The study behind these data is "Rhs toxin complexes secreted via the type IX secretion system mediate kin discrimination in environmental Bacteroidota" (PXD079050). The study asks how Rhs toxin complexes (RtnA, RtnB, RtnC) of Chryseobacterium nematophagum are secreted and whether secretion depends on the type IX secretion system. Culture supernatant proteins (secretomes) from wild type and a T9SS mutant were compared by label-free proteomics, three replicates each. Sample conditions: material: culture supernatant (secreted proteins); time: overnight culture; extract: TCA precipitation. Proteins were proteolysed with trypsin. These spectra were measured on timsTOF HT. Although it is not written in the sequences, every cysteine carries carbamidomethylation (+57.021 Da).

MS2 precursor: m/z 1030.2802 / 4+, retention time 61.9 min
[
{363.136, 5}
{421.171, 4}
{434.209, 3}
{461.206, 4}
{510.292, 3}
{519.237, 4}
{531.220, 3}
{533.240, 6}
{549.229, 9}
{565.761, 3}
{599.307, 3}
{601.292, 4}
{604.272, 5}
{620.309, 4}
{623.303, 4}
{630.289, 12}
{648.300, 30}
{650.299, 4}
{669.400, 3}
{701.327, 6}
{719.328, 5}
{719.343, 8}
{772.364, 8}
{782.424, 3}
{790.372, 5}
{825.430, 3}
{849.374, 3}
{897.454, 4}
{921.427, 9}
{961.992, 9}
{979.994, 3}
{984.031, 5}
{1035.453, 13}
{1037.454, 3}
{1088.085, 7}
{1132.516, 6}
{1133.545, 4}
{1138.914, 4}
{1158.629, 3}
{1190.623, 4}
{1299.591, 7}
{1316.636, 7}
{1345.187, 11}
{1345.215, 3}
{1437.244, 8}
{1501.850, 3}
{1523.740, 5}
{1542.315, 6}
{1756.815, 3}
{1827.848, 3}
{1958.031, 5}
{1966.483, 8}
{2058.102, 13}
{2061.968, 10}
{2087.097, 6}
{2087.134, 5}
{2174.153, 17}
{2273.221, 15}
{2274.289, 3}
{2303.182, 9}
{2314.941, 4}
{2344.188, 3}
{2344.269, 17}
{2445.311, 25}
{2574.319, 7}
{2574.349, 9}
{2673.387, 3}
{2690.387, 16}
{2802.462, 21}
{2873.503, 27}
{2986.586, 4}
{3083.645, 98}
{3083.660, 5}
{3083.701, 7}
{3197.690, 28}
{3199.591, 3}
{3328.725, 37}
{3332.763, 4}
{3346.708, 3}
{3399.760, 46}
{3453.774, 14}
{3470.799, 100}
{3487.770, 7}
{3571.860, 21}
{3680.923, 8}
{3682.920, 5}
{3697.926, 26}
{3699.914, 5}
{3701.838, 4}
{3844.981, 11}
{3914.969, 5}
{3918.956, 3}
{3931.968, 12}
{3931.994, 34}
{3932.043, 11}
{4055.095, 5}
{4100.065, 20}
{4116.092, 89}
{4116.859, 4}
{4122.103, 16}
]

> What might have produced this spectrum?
{"SVSM(+15.99)QVAAMNPIALDETAVSQETIDKELEIERELLTK": "very high, 99%"}

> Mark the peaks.
363.136 int(SM(+15.99)Q) | 421.171 b4 | 510.292 int(PIALD) | 531.220 b5-H2O | 549.229 b5 | 620.309 a6 | 630.289 b6-H2O | 648.300 b6 | 701.327 b7-H2O | 719.343 b7 | 772.364 b8-H2O | 790.372 b8 | 921.427 b9 | 961.992 y34(4+) | 1035.453 b10 | 1132.516 b11 | 1190.623 y32(3+) | 1299.591 b13-NH3 | 1316.636 b13 | 1345.187 y23(2+) | 1437.244 y25(2+) | 1542.315 y27(2+) | 1756.815 b17-H2O | 1827.848 b18-H2O | 1966.483 y35(2+) | 2087.134 y17 | 2174.153 y18 | 2273.221 y19 | 2344.269 y20 | 2445.311 y21 | 2574.349 y22 | 2802.462 y24 | 2873.503 y25 | 2986.586 y26 | 3083.645 y27 | 3197.690 y28 | 3328.725 y29 | 3399.760 y30 | 3453.774 y31-NH3 | 3470.799 y31 | 3680.923 y33-NH3 | 3697.926 y33 | 3844.981 y34 | 3914.969 y35-NH3 | 3931.994 y35